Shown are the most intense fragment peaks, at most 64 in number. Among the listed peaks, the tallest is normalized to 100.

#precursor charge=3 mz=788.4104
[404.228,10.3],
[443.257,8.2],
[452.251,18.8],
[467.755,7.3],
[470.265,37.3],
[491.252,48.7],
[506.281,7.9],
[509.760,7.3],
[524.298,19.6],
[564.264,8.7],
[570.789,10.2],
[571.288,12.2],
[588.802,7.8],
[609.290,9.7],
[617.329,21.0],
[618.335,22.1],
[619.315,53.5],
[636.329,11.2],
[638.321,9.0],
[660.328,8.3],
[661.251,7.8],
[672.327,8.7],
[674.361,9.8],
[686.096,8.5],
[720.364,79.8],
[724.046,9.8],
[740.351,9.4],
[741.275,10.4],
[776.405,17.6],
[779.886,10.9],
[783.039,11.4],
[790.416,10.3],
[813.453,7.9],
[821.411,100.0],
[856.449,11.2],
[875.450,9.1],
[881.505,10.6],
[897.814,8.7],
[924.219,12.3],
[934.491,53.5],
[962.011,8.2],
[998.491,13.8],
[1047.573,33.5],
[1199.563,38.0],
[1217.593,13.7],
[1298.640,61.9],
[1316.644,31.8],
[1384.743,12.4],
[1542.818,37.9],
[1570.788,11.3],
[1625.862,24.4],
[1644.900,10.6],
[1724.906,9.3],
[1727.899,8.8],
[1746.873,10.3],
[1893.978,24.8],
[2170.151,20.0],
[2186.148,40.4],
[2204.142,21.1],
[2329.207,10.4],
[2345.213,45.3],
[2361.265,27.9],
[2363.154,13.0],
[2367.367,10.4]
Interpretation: ASPTLFGNDINSVLLTTQSQTR, 99%
Calculated mass: 2362.2129 Da; Precursor error: -1.5 ppm; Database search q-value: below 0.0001; From protein: Sucrase-isomaltase (SI, E1BGH5); Residues: 120-141; Taxon: Bos taurus; Residues the ladder does not order: A1-L5, N8-S12, Q20-R22
Explained peaks: 404.228 y(3), 491.252 y(4), 619.315 y(5), 720.364 y(6), 821.411 y(7), 934.491 y(8), 467.755 y(8)^2, 1047.573 y(9), 524.298 y(9)^2, 1746.873 y(16), 1893.978 y(17), 470.265 b(5), 617.329 b(6), 674.361 b(7), 1217.593 b(12), 1316.644 b(13), 1542.818 b(15), 452.251 b(5)-H2O, 998.491 b(10)-H2O, 1199.563 b(12)-H2O, 1298.640 b(13)-H2O, 1625.862 b(16)-H2O, 1727.899 b(17)-NH3

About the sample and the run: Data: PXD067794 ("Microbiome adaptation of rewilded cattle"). Species: Bos taurus. Sample conditions: material: feces; setting: rewilded free-ranging herd, forest and coastal foraging; extract: microbial cell protein, in-gel tryptic digest. Protease for the digest: trypsin. Measured on timsTOF Pro.